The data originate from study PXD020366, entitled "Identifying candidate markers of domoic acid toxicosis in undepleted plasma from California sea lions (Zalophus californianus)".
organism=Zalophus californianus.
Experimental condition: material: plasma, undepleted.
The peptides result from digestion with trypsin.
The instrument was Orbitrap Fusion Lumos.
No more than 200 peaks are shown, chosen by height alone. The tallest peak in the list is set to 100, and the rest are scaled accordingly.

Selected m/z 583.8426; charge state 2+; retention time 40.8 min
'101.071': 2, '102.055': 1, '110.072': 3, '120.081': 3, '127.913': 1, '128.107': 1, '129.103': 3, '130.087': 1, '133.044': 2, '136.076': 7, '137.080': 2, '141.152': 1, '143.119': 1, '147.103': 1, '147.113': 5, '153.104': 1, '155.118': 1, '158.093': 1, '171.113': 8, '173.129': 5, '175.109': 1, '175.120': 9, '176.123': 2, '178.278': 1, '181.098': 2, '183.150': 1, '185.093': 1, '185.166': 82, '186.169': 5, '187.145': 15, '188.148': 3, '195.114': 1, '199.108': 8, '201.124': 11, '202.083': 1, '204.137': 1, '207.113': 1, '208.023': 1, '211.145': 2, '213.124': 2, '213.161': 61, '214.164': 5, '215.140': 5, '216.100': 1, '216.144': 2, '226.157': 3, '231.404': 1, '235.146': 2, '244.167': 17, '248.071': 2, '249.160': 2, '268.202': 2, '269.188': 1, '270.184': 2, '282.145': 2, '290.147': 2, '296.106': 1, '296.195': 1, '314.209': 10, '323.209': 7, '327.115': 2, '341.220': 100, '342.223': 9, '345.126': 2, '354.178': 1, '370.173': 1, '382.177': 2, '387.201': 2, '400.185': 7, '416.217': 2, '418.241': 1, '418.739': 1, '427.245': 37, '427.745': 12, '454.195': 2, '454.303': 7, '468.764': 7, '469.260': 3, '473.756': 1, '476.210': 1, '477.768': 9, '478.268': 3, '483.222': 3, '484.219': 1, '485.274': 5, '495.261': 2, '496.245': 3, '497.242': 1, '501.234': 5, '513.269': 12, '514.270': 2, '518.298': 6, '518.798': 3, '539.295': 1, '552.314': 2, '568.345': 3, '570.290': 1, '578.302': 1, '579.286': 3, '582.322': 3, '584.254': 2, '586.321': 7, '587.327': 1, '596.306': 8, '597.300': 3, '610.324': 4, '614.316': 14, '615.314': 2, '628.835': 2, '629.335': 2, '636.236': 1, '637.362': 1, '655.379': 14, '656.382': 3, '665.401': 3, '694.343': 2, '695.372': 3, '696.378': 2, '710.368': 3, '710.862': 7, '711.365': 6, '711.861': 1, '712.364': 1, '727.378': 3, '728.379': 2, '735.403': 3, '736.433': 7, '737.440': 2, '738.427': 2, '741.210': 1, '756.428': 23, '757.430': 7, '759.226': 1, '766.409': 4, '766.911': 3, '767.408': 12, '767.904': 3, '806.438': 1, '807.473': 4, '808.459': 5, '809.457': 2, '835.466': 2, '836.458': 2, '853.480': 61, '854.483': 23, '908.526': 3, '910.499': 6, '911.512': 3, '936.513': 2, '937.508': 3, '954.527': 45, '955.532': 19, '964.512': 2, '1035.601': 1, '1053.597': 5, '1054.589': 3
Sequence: IVTPTSNLPPK
Confidence in the match: 99%
Formula: C53H91N13O16; Theoretical neutral mass: 1165.6707 Da; Precursor mass error: -0.0 ppm; Protein: Fetuin-B (FETUB, A0A6J2CI66)
Marked peaks: 147.113 -> y1, 244.167 -> y2, 341.220 -> y3, 454.303 -> y4, 568.345 -> y5, 655.379 -> y6, 756.428 -> y7, 853.480 -> y8, 427.245 -> y8²⁺, 954.527 -> y9, 477.768 -> y9²⁺, 1053.597 -> y10, 213.161 -> b2, 314.209 -> b3, 129.103 -> y1-H2O, 130.087 -> y1-NH3, 226.157 -> y2-H2O, 323.209 -> y3-H2O, 835.466 -> y8-H2O, 836.458 -> y8-NH3, 418.241 -> y8-H2O²⁺, 936.513 -> y9-H2O, 937.508 -> y9-NH3, 468.764 -> y9-H2O²⁺, 518.298 -> y10-H2O²⁺, 296.195 -> b3-H2O, 695.372 -> b7-H2O, 808.459 -> b8-H2O, 185.166 -> a2, 171.113 -> int. TP-CO, 173.129 -> int. VT-CO, 181.098 -> int. TP-H2O, 183.150 -> int. LP-CO, 195.114 -> int. PP, 199.108 -> int. TP, 201.124 -> int. VT, 202.083 -> int. SN, 211.145 -> int. LP, 400.185 -> int. PTSN, 416.217 -> int. TSNL, 513.269 -> int. PTSNL, 610.324 -> int. PTSNLP, 186.169 -> a2 13C, 214.164 -> b2 13C, 342.223 -> y3 13C, 418.739 -> y8-H2O²⁺ 13C, 427.745 -> y8²⁺ 13C, 478.268 -> y9²⁺ 13C, 514.270 -> int. PTSNL 13C, 518.798 -> y10-H2O²⁺ 13C, 656.382 -> y6 13C, 696.378 -> b7-H2O 13C, 757.430 -> y7 13C, 809.457 -> b8-H2O 13C, 854.483 -> y8 13C, 955.532 -> y9 13C